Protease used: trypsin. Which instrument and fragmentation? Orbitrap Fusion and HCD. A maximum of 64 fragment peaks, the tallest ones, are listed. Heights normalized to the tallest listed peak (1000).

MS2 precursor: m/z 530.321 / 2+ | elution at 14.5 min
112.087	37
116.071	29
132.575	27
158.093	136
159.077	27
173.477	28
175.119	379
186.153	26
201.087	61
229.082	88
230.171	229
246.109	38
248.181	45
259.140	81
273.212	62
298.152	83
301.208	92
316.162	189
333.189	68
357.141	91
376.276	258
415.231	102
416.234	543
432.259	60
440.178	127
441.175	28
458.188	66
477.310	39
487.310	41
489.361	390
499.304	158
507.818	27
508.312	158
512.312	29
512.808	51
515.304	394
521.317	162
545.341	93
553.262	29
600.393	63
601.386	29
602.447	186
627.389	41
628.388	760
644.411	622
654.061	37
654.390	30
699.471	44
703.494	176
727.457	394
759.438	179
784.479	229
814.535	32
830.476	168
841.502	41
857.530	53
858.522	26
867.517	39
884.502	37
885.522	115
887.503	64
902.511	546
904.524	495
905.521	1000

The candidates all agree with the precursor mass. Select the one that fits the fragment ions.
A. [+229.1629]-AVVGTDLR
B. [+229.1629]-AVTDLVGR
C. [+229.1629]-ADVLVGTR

Option: C; peptide: [+229.1629]-ADVLVGTR. Matched fragment ions of the b and y series: 4 for A, 4 for B and 13 for C.

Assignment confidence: 99%
Identified fragments: 112.087 [Imm-R-NH3] | 158.093 [y1-NH3] | 159.077 [int. GT] | 175.119 [y1] | 230.171 [cleaved tag] | 259.140 [y2-NH3] | 273.212 [a1] | 301.208 [b1] | 316.162 [y3-NH3] | 333.189 [y3] | 415.231 [y4-NH3] | 416.234 [b2] | 432.259 [y4] | 487.310 [a3] | 515.304 [b3] | 521.317 [prec-H2O(2+)] | 545.341 [y5] | 600.393 [a4] | 627.389 [y6-NH3] | 628.388 [b4] | 644.411 [y6] | 727.457 [b5] | 759.438 [y7] | 784.479 [b6] | 857.530 [a7] | 867.517 [b7-H2O] | 885.522 [b7]